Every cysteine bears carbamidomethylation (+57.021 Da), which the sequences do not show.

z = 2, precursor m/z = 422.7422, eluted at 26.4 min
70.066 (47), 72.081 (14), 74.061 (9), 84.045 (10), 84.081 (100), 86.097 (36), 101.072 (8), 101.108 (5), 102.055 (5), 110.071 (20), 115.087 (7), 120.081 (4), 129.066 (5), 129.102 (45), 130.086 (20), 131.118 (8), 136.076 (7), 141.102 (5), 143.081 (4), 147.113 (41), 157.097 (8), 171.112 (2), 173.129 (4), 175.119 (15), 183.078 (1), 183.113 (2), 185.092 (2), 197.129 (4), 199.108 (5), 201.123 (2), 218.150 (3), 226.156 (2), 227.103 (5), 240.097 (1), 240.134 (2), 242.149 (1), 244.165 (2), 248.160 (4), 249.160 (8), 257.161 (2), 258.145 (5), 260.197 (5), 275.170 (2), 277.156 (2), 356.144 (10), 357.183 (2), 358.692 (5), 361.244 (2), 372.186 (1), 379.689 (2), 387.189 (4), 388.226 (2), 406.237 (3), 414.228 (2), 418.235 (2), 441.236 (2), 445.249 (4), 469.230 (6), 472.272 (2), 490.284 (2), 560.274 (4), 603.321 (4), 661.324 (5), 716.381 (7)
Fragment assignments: {"147.11": "y1 +K", "248.16": "y2 +T", "361.24": "y3 +I", "490.28": "y4 +E", "716.38": "y6 +PE", "358.69": "y6++", "226.16": "b2 +KP", "129.10": "y1-H2O", "130.09": "y1-NH3", "472.27": "y4-H2O", "101.11": "a1", "414.23": "prec-NH3++", "356.14": "internal-PEE", "469.23": "internal-PEEI", "70.07": "imm. P", "74.06": "imm. T", "84.05": "imm. E-H2O", "84.08": "imm. K-NH3", "86.10": "imm. L/I", "102.06": "imm. E"}
Possible sequences:
1. KPEEITK [50%]
2. KPEELTK [50%]
These differ only by I and L, which have the same mass.
Precursor neutral mass: 843.470 Da

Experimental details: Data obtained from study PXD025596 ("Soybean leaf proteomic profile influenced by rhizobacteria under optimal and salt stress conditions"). Sample organism: Glycine max. Recorded for this sample: material: leaf; setting: growth chamber, vermiculite; time: 28 days after planting. Protease: trypsin. What were the spectra measured on? Q Exactive HF.